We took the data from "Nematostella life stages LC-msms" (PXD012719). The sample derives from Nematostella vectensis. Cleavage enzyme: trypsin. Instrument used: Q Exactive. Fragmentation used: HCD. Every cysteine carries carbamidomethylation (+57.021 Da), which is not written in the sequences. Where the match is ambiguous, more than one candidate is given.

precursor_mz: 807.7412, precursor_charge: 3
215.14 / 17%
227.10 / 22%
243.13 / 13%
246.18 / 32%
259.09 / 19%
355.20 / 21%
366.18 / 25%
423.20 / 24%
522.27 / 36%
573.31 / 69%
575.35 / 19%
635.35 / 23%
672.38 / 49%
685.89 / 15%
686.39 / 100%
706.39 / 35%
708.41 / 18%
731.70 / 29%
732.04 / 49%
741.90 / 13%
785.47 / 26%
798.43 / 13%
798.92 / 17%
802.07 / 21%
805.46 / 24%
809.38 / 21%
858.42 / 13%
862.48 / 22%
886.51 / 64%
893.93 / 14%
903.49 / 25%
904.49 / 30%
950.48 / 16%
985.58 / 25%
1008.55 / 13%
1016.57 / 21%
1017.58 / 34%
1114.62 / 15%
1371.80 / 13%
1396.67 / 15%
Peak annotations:
ion	m/z
y(2) +VK	246.18
y(5) +YWL	708.41
y(8) +GKD	1008.55
y(12)	1396.67
y(15)^2 +VGY	858.42
y(16)^2 +A	893.93
y(17)^2 +L	950.48
y(20)^3 +HGV	731.70
b(3) +LDH	366.18
b(4) +G	423.20
b(5) +V	522.27
b(6) +L	635.35
b(7) +A	706.39
b(8) +V	805.46
b(9) +G	862.48
p-NH3^3	802.07
y(20)^3 13C	732.04
Proposed sequence: LDHGVLAVGYGTDDGKDYWLVK (confidence 0.99)
Mods: none
Elemental formula: C111H165N27O34
Matched intensity: 38%
Source protein: Cathepsin L (NEMVEDRAFT_v1g181181, A7RRL9)
Organism: Nematostella vectensis
Precursor neutral mass: 2420.202 Da